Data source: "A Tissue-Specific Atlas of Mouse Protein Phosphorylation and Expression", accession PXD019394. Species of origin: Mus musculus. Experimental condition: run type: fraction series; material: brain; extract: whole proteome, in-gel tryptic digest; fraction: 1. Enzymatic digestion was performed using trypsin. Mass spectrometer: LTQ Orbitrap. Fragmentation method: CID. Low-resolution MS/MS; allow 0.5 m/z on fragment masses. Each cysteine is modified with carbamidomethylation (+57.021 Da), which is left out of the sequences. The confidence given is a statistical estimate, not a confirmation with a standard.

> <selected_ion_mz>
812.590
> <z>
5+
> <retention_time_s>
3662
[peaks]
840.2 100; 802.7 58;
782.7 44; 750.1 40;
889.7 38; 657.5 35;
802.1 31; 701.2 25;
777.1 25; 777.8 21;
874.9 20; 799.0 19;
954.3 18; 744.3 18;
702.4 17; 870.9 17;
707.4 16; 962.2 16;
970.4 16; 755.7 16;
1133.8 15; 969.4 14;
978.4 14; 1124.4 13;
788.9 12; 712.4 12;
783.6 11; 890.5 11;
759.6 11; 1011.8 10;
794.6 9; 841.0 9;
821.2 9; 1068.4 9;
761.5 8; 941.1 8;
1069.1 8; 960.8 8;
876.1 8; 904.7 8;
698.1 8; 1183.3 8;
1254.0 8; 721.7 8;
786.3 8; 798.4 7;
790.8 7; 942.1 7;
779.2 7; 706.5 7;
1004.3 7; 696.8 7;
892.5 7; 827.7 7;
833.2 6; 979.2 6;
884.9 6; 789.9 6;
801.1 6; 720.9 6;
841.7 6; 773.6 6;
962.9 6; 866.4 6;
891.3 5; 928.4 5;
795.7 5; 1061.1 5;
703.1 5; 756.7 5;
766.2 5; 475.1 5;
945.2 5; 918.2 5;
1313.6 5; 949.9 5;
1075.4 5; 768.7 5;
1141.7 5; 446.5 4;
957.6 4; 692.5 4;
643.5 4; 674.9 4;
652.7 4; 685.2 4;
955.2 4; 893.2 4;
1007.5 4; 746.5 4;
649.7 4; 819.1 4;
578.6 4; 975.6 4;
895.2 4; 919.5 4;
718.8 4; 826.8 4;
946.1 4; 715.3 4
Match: QSPDHPTLGASVLHITENGPTEVDYSPSDIQDSSLSHK [0.90]
Modified residues: none
Molecular formula: C173H268N48O65
Share of listed intensity explained: 33%
Backbone bonds with an ion: 9 of 37
From protein: Microtubule-associated protein 1B (Map1b, P14873)
Observed mass: 4057.914 Da
Order not shown by the fragments: Q1-I15, N18-G19, P20-E22, P27-K38
Marked peaks:
y12	1313.6
y12 2+	657.5
y13 2+ +S	701.2
y14 2+ +Y	782.7
y15 2+ +D	840.2
y16 2+ +V	889.7
y21 3+	759.6
y22 3+ +E	802.7
b15 2+	777.8
b19 2+	978.4
b22 3+ +PTE	761.5
b23 3+ +V	794.6